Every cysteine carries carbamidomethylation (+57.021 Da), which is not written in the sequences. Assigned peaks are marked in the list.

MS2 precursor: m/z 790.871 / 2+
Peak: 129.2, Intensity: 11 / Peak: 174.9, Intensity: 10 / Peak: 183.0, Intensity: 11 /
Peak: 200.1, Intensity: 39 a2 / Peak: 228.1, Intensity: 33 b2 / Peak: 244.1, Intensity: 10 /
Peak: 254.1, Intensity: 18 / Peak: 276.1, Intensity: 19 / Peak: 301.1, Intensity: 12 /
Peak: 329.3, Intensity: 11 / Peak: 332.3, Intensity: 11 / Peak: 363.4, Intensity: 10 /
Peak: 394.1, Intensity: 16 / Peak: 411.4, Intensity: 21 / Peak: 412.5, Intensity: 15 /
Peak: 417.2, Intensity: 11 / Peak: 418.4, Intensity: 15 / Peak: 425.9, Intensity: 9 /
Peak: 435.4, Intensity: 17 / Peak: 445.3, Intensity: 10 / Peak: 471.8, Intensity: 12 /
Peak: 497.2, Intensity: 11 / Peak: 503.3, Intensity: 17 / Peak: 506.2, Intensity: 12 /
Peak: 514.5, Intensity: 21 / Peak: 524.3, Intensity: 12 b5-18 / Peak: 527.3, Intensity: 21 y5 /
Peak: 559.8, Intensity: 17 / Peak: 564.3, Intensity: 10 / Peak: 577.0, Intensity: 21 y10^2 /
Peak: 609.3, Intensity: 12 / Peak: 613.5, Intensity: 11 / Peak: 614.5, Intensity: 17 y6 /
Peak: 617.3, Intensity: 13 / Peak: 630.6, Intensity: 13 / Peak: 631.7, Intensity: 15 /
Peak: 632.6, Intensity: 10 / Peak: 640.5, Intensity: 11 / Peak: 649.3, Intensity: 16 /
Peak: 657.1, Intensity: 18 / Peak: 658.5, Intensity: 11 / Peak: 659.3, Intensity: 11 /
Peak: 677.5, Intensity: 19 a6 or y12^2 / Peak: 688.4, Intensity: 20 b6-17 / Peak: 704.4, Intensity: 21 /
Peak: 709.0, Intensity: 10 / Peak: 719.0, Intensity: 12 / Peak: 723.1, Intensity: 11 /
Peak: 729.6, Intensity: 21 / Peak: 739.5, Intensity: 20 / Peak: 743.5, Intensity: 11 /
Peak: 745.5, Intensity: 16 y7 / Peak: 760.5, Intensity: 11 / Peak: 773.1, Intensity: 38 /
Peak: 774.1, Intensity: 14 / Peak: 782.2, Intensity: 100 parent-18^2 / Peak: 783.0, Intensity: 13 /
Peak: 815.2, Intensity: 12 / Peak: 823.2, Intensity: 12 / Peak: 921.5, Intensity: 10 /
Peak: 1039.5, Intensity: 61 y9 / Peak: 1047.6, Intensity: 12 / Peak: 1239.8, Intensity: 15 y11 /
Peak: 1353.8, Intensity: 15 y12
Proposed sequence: QVNSIYMMSHSGAR
Posterior probability: 99%
Other possibilities: none close
Chemical formula: C65H105N21O21S2
Share of listed intensity explained: 36%
Cleavages seen: 7 of 13

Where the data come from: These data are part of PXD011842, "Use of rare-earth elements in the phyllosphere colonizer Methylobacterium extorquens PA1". Sample origin: Methylorubrum extorquens PA1. The sample: strain: PA1; material: bacterial cells. The digesting enzyme was trypsin. MS/MS on Orbitrap Fusion, fragmentation by HCD. The fragment scans are low resolution (about ±0.5 m/z).